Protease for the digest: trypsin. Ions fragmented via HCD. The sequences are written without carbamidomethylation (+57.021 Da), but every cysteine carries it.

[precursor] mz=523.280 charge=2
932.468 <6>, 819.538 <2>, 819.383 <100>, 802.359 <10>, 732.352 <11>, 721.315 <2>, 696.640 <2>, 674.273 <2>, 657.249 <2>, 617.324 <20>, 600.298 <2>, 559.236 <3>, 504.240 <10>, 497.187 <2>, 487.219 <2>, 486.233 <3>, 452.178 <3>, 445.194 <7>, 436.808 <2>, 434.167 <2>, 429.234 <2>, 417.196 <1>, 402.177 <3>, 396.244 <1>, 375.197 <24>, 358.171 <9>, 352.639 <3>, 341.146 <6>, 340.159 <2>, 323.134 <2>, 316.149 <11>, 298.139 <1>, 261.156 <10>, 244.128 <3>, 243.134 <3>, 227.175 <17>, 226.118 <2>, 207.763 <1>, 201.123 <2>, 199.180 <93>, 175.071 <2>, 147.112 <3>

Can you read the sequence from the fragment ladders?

Taking the precursor at m/z 523.280 with its charge of 2+, we get a neutral mass of 1044.545 Da.

For the y series, read from the C-terminus and start from water plus a proton (19.018):
y1 147.112: +128.094 = K
y2 261.156: +114.044 = N
y3 375.197: +114.041 = N
y4 504.240: +129.043 = E
y5 617.324: +113.084 = L/I
y6 732.352: +115.028 = D
y7 819.383: +87.031 = S
y8 932.468: +113.085 = L/I
Final y -> MH+: 113.08 = L/I

b series | from N-terminus | start H+ (1.007):
b2 227.175: +226.168 = perhaps L/I + L/I
b4 429.234: +202.059 = a gap (could be A + M, or D + S, in either order)

The spectrum is assigned to LISDLENNK, calculated mass 1044.545 Da. The ladders do not distinguish L from I.

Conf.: almost certain, 99%
Assignments:
147.11	y1
199.18	a2
201.12	int IS
227.18	b2
243.13	int LE
244.13	y2-NH3
261.16	y2
298.14	int ISD-H2O
316.15	int ISD
358.17	y3-NH3
375.20	y3
429.23	b4
445.19	int SDLE
486.23	y4-H2O
487.22	y4-NH3
504.24	y4
600.30	y5-NH3
617.32	y5
732.35	y6
802.36	y7-NH3
819.38	y7
932.47	y8